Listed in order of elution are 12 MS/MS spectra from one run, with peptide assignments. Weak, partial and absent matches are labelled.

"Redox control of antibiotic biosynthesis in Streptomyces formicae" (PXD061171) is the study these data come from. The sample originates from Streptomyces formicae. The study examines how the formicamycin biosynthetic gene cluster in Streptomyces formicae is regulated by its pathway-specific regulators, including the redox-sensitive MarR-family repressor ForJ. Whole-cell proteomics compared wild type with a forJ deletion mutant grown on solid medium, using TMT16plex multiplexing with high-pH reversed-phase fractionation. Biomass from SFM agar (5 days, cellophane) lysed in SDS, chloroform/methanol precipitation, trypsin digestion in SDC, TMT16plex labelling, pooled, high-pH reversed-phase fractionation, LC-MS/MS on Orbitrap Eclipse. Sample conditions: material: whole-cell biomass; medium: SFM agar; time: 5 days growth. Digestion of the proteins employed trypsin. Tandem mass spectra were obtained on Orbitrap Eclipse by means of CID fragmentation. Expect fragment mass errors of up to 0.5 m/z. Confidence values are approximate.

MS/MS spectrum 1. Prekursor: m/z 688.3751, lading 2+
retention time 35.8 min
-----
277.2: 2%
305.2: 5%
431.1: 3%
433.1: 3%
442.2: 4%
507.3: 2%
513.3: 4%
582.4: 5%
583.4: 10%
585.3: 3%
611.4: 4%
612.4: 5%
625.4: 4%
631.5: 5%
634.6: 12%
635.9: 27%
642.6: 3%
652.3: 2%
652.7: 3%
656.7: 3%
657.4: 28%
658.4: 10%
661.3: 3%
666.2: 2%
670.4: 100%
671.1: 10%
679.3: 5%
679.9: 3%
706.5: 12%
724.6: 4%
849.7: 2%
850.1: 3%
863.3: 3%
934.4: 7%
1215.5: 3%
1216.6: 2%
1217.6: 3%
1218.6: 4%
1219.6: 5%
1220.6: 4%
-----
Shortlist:
#1 (tmtpro)-HAVAVC(cam)TGTR (70%)
#2 (tmtpro)-HAVALC(cam)TGSR (20%)
The fragments do not clearly separate these candidates.
What each peak is under the best match:
442.2  b(1)
513.3  b(2)
612.4  b(3)
679.3  parent-H2O²⁺
863.3  y(8)
934.4  y(9)

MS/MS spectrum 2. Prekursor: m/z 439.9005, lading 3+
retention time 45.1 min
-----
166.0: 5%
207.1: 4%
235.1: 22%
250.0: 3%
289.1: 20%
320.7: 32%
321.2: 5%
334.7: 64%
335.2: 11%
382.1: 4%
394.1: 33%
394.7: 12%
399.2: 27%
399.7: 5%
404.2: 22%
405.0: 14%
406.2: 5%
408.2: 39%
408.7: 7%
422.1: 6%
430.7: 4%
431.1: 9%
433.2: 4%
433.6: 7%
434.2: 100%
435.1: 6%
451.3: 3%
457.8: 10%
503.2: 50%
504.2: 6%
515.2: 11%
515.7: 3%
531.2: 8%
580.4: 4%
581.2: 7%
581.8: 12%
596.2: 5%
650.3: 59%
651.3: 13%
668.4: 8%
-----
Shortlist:
#1 (tmtpro)-EPHFVDGGR (99%)
Error: -0.1 ppm; Intensity explained: 55%; Backbone bonds with an ion: 5 of 8; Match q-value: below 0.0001
What each peak is:
289.1  y(3)
334.7  b(3)²⁺
394.1  y(7)²⁺
399.2  b(4)-H2O²⁺
404.2  y(4)
408.2  b(4)²⁺
457.8  b(5)²⁺
503.2  y(5)
504.2  y(5) M+1
515.2  b(6)²⁺
531.2  b(2)
650.3  y(6)
651.3  y(6) M+1
668.4  b(3)

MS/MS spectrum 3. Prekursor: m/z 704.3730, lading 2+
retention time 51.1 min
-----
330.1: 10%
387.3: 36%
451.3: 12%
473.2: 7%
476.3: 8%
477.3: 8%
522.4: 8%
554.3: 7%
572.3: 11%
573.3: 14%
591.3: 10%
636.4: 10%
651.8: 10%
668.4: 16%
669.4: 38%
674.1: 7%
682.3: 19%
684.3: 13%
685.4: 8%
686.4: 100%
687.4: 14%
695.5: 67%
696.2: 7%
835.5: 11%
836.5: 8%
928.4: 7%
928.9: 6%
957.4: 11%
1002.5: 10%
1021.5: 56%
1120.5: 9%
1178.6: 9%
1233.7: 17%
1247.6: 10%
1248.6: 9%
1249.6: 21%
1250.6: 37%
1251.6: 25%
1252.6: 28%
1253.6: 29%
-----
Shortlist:
#1 (tmtpro)-TANDEADVLR (99%)
Error: -0.8 ppm; Intensity explained: 34%; Backbone bonds with an ion: 7 of 9; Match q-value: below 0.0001
What each peak is:
387.3  y(3)
477.3  b(2)
573.3  y(5) or b(3)-H2O
591.3  b(3)
684.3  y(6)-H2O
695.5  parent-H2O²⁺
835.5  b(5)
1002.5  y(9)
1021.5  b(7)
1120.5  b(8)
1233.7  b(9)

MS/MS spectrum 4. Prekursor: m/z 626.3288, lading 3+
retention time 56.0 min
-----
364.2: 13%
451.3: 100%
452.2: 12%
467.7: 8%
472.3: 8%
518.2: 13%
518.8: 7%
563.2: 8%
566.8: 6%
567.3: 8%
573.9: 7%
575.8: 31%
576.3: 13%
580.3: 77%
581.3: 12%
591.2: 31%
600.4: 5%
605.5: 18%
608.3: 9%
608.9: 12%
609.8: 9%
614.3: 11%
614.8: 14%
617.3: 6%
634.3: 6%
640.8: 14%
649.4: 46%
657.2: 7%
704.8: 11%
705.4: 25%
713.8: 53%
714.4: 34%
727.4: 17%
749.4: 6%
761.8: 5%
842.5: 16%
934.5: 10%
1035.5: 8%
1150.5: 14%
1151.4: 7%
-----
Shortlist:
#1 (tmtpro)-ESAIDSQDFEK(tmtpro) (98%)
Error: -3.5 ppm; Intensity explained: 68%; Backbone bonds with an ion: 5 of 10; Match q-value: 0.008
What each peak is:
364.2  y(3)²⁺
451.3  y(1)
452.2  y(1) M+1
518.2  b(7)²⁺
563.2  y(2)-NH3
566.8  b(8)-H2O²⁺
575.8  b(8)²⁺
580.3  y(2)
581.3  y(2) M+1
634.3  y(8)-H2O²⁺
640.8  b(9)-H2O²⁺ or b(9)-NH3²⁺
649.4  b(9)²⁺
704.8  b(10)-H2O²⁺
705.4  b(4)
713.8  b(10)²⁺
727.4  y(3)
842.5  y(4)
1035.5  b(7)
1150.5  b(8)
1151.4  b(8) M+1

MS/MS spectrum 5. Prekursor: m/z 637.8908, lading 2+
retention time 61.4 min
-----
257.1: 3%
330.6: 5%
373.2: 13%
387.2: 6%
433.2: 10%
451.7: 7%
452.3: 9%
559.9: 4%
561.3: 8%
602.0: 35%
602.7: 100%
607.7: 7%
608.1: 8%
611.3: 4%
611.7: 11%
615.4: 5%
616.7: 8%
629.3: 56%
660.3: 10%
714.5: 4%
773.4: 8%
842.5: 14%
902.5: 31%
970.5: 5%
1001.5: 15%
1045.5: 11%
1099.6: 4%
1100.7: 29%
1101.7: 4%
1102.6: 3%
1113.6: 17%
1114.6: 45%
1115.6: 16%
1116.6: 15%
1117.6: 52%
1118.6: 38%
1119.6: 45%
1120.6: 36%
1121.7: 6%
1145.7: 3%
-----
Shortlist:
#1 (tmtpro)-QQVLEVVR (99%)
Error: -0.6 ppm; Intensity explained: 29%; Backbone bonds with an ion: 7 of 7; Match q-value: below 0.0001
What each peak is:
257.1  y(2)-NH3
373.2  y(3)
433.2  b(1)
561.3  b(2)
615.4  y(5)
629.3  parent-H2O²⁺
660.3  b(3)
714.5  y(6)
773.4  b(4)
842.5  y(7)
902.5  b(5)
1001.5  b(6)
1100.7  b(7)
1101.7  b(7) M+1

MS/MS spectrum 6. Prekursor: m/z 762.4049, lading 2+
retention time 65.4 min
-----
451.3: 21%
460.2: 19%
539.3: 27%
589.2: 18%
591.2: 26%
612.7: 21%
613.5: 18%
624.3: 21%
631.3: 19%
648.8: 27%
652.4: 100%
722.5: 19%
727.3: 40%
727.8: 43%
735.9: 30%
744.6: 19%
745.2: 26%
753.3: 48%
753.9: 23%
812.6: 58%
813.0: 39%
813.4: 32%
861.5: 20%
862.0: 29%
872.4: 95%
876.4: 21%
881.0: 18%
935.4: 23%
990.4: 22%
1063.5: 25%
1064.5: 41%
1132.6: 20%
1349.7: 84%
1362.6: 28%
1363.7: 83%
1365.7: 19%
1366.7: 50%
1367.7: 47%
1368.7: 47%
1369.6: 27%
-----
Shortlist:
#1 (tmtpro)-SFIPGEEVADR (99%)
Error: +0.0 ppm; Intensity explained: 36%; Backbone bonds with an ion: 6 of 10; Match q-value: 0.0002
What each peak is:
460.2  y(4)
539.3  b(2)
589.2  y(5)
624.3  a(3)
652.4  b(3)
753.3  parent-H2O²⁺
872.4  y(8)
935.4  b(6)
1064.5  b(7)
1132.6  y(10)
1349.7  b(10)

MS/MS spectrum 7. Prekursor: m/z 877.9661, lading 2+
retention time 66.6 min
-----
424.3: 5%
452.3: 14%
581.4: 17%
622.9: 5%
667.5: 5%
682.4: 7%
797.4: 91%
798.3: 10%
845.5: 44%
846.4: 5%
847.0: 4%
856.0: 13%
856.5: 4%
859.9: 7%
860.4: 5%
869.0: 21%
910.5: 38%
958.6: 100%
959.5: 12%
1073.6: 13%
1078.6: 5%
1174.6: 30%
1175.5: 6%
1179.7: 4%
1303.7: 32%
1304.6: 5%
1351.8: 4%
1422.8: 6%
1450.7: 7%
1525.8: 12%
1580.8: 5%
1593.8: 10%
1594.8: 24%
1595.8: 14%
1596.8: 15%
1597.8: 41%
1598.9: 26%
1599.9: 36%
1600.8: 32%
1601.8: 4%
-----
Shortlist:
#1 (tmtpro)-FETDLPATTAAASR (99%)
Error: +0.3 ppm; Intensity explained: 64%; Backbone bonds with an ion: 10 of 13; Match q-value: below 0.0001
What each peak is:
424.3  a(1)
452.3  b(1)
581.4  b(2)
682.4  b(3)
797.4  b(4)
798.3  b(4) M+1
845.5  y(9)
846.4  y(9) M+1
869.0  parent-H2O²⁺
910.5  b(5)
958.6  y(10)
959.5  y(10) M+1
1073.6  y(11)
1078.6  b(7)
1174.6  y(12)
1175.5  y(12) M+1
1179.7  b(8)
1303.7  y(13)
1304.6  y(13) M+1
1351.8  b(10)
1422.8  b(11)
1580.8  b(13)

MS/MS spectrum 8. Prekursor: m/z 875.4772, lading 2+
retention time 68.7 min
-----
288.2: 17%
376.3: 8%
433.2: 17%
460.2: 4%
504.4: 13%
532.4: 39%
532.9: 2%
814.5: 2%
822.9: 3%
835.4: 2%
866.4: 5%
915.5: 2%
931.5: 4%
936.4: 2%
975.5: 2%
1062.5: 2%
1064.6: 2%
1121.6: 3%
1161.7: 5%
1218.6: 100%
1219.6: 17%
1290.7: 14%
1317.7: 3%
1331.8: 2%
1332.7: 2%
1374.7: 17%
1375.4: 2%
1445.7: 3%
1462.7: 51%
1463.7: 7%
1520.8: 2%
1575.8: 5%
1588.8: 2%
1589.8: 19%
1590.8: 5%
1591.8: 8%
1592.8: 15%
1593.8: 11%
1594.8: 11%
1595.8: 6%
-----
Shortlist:
#1 (tmtpro)-AGVPGGATFVEGDIR (99%)
Error: +0.9 ppm; Intensity explained: 78%; Backbone bonds with an ion: 12 of 14; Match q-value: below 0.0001
What each peak is:
288.2  y(2)
376.3  b(1)
433.2  b(2)
460.2  y(4)
504.4  a(3)
532.4  b(3)
532.9  y(10)²⁺
814.5  b(7)
866.4  parent-H2O²⁺
915.5  b(8)
1062.5  b(9)
1064.6  y(10)
1121.6  y(11)
1161.7  b(10)
1218.6  y(12)
1219.6  y(12) M+1
1290.7  b(11)
1317.7  y(13)
1374.7  y(14)
1445.7  b(13)-NH3
1462.7  b(13)
1463.7  b(13) M+1
1575.8  b(14)

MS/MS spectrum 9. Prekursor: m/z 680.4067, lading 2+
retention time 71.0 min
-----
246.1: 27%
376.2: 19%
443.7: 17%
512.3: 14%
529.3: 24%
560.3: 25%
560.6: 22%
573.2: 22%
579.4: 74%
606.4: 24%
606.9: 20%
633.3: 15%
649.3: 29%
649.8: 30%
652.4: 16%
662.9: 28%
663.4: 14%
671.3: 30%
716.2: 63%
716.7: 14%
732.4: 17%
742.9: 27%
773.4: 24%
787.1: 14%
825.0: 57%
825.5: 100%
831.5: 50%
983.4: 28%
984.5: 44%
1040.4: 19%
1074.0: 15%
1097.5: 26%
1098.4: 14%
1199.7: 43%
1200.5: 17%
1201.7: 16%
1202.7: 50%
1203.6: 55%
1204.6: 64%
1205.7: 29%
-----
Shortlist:
#1 (tmtpro)-AGTVVVPAWR (90%)
Error: -0.5 ppm; Intensity explained: 17%; Backbone bonds with an ion: 4 of 9; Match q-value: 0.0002
What each peak is:
376.2  b(1)
512.3  y(4)-NH3
529.3  y(4)
633.3  b(4)
671.3  parent-H2O²⁺
732.4  b(5)
831.5  b(6)
984.5  y(9)

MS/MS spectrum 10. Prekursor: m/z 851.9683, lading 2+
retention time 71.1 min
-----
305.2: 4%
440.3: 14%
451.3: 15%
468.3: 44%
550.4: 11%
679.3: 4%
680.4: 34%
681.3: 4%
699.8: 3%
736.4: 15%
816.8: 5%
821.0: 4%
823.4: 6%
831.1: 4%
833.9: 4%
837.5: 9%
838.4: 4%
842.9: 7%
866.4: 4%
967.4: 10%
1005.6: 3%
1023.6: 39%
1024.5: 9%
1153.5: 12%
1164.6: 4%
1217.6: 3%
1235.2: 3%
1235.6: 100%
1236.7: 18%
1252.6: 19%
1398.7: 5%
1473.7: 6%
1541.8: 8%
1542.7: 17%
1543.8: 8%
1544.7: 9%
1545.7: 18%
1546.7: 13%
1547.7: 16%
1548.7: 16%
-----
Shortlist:
#1 (tmtpro)-YPDWTGEVK(tmtpro) (99%)
Error: -0.2 ppm; Intensity explained: 70%; Backbone bonds with an ion: 7 of 8; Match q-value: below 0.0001
What each peak is:
440.3  a(1)
451.3  y(1)
468.3  b(1)
550.4  y(2)
679.3  y(3)
680.4  b(3)
681.3  b(3) M+1
736.4  y(4)
837.5  y(5)
842.9  parent-H2O²⁺
866.4  b(4)
967.4  b(5)
1005.6  y(6)-H2O
1023.6  y(6)
1024.5  b(6)
1153.5  b(7)
1217.6  y(8)-H2O
1235.6  y(8)
1236.7  y(8) M+1
1252.6  b(8)

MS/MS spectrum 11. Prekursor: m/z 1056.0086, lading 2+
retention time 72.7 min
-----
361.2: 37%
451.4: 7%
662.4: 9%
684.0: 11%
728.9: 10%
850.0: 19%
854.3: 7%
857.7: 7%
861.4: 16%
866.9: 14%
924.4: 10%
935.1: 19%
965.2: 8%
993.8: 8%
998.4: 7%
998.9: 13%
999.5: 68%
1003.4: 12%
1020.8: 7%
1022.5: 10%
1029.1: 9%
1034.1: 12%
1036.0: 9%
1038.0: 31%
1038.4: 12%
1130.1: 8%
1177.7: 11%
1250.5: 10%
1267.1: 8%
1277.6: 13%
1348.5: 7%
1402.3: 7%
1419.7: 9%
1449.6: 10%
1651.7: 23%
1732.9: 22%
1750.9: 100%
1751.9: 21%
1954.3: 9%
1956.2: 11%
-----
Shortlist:
#1 (tmtpro)-AEQDLWTEATDSVPTGS (90%)
Error: -0.0 ppm; Intensity explained: 42%; Backbone bonds with an ion: 6 of 16; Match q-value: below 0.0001
What each peak is:
361.2  y(4)
662.4  y(7)
861.4  b(5)
1250.5  y(12)
1277.6  b(8)
1348.5  b(9)
1449.6  b(10)
1651.7  b(12)
1732.9  b(13)-H2O
1750.9  b(13)
1751.9  b(13) M+1

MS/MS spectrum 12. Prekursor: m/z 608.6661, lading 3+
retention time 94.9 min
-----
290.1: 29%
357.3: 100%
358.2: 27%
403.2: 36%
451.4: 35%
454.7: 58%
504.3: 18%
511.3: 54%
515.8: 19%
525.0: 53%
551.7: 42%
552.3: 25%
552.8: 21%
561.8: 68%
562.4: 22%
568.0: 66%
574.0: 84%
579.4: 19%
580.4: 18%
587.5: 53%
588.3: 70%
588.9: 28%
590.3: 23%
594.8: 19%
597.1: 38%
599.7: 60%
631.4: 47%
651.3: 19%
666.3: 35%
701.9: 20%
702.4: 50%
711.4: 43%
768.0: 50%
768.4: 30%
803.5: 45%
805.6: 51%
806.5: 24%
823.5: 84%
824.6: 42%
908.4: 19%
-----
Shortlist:
#1 (tmtpro)-AQFQELTADLLDR (99%)
Error: +0.8 ppm; Intensity explained: 37%; Backbone bonds with an ion: 8 of 12; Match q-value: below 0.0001
What each peak is:
290.1  y(2)
403.2  y(3)
504.3  b(2)
511.3  b(6)²⁺
561.8  b(7)²⁺
587.5  y(10)²⁺
588.3  b(8)-H2O²⁺
631.4  y(5)
651.3  b(3)
702.4  y(6)
711.4  b(10)²⁺
768.0  b(11)²⁺
803.5  y(7)
908.4  b(5)